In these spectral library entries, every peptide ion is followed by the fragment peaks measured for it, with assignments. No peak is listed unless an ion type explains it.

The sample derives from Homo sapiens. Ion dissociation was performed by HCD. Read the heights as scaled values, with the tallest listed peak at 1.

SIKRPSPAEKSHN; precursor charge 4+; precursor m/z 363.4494
102.055;0.113 <immonium E>
110.071;0.099 <immonium H>
133.060;0.223 <y1>
173.128;1.000 <a2>
201.123;0.073 <b2>
243.165;0.036 <b4^2+>
270.119;0.105 <y2>
335.207;0.156 <b6^2+>
357.150;0.192 <y3>
358.947;0.056 <p-18^4+>
359.194;0.121 <p-17^4+>
391.693;0.054 <y7^2+>
417.557;0.454 <y11^3+>
419.250;0.069 <b8^2+>
440.249;0.051 <b12^3+>
455.250;0.107 <y12^3+>
469.284;0.074 <KRPS internal>
485.247;0.110 <y4>
596.273;0.048 <y5-18>
614.289;0.116 <y5>
685.324;0.079 <y6>
How sure: 99%